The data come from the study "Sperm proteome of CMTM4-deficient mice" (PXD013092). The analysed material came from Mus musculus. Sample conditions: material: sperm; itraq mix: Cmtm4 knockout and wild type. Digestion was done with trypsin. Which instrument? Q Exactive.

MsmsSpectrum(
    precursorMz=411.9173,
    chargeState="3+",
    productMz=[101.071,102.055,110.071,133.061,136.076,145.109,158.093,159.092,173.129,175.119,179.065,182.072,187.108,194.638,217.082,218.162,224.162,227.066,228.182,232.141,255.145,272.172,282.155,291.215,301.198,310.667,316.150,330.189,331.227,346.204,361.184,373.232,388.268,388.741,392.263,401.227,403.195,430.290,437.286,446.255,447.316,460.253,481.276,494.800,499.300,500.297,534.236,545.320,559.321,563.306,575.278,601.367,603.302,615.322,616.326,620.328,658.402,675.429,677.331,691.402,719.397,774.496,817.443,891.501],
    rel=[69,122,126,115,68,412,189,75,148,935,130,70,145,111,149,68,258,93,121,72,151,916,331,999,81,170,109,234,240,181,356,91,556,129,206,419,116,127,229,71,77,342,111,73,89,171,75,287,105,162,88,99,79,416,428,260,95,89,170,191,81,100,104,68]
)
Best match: [iTRAQ4plex]-TDVVIDRK[iTRAQ4plex] [almost certain]
PTMs: an iTRAQ 4-plex tag on the N-terminus and an iTRAQ 4-plex tag on K8; Calculated monoisotopic mass: 1232.7332 Da; Mass error: -2.5 ppm; From protein: Normal mucosa of esophagus-specific gene 1 protein (Nmes1, Q810Q5); Observed mass: 1232.730 Da; Order taken from the database: I5-D6
Explained peaks:
m/z 145.109: tag ion
m/z 218.162: a1
m/z 224.162: y2^2
m/z 291.215: y1
m/z 361.184: b2
m/z 430.290: y2-17
m/z 437.286: y6^2
m/z 447.316: y2
m/z 460.253: b3
m/z 494.800: y7^2
m/z 545.320: y3-17
m/z 559.321: b4
m/z 658.402: y4-17
m/z 675.429: y4
m/z 774.496: y5